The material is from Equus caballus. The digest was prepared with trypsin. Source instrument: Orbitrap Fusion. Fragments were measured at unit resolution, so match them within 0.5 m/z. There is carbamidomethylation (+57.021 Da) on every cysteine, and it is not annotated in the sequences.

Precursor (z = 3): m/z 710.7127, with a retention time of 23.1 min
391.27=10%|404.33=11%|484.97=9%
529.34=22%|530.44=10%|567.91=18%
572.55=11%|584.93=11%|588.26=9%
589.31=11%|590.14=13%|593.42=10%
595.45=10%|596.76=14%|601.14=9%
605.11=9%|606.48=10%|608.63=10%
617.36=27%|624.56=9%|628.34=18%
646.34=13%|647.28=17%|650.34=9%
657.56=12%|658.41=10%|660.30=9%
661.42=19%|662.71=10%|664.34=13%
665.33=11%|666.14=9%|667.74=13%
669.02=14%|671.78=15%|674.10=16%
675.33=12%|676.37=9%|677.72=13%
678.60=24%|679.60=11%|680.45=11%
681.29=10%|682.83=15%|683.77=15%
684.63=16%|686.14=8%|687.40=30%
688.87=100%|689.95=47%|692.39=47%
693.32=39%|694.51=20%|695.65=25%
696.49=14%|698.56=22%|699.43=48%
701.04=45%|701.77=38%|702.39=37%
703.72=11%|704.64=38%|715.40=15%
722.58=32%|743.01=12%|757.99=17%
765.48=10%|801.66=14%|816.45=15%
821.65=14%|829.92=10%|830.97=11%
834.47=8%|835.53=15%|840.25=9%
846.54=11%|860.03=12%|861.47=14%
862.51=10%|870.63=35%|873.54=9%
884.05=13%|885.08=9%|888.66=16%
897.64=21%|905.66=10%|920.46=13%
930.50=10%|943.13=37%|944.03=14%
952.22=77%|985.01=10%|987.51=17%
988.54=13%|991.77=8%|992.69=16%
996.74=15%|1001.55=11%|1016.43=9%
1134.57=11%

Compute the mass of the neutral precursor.
Take the m/z, subtract 1.00728, multiply what remains by 3, and you get 2129.116 Da.

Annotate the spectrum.
529.34 -> y5; 628.34 -> y6 +V; 715.40 -> y7 +S; 816.45 -> y8 +T; 930.50 -> y9 +N; 987.51 -> y10 +G; 1134.57 -> y11 +M(ox); 567.91 -> y11(2+); 617.36 -> y12(2+) +V; 674.10 -> y13(2+) +I; 722.58 -> y14(2+) +P; 757.99 -> y15(2+) +A; 870.63 -> y17(2+) +PQ; 952.22 -> y18(2+) +Y; 391.27 -> b3 +VKY; 687.40 -> b6 +PQA; 897.64 -> b8 +PI; 996.74 -> b9 +V; 572.55 -> b10(2+) +M(ox); 601.14 -> b11(2+) +G; 801.66 -> b15(2+); 829.92 -> b16(2+) +G; 943.13 -> b18(2+) +PE; 992.69 -> b19(2+) +V; 699.43 -> b13-H2O(2+); 704.64 -> precursor-H2O(3+); 530.44 -> y5 M+1; 988.54 -> y10 M+1

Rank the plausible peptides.
VKYPQAPIVM(ox)GNTSVGPEVK
Assignment confidence: confident